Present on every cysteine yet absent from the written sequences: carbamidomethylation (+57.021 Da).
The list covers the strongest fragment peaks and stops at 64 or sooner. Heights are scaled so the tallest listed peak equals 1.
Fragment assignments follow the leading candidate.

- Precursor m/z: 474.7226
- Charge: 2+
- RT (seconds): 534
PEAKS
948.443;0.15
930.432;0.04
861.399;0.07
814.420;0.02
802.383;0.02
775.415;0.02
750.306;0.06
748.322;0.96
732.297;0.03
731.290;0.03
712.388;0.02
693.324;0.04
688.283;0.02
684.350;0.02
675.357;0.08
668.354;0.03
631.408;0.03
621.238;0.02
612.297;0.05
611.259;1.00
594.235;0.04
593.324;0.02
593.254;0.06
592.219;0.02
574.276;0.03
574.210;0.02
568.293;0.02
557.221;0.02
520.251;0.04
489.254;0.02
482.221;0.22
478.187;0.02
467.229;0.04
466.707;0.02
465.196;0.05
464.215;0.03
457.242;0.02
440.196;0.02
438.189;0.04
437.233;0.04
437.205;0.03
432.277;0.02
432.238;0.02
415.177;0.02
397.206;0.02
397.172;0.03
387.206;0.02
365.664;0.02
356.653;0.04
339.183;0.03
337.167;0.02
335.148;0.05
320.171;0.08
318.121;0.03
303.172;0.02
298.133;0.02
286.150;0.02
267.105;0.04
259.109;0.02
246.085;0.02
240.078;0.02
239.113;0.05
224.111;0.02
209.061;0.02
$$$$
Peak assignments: y2 +CR = 335.148; y3 +F = 482.221; y4 +E = 611.259; y5 +H = 748.322; y6 +L = 861.399; b4 = 467.229; y2-NH3 = 318.121; y3-NH3 = 465.196; y4-H2O = 593.254; y4-NH3 = 594.235; y5-NH3 = 731.290; y5-H2O++ = 365.664; b3-H2O = 320.171; int. HEFC = 574.210
Top hit: SLHEFCR
Posterior probability: 99%
Other contenders: none found
Precursor mass error: +2.4 ppm; Explained intensity: 64%; Backbone bonds with an ion: 5 of 6; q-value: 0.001; Measured neutral mass: 947.431 Da; Stretches of unproven order: C6-R7

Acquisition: The origin of the sample is Adineta vaga. Sample details: material: whole animal soluble protein extract. Proteolysis was carried out with trypsin. Data acquired on timsTOF Pro.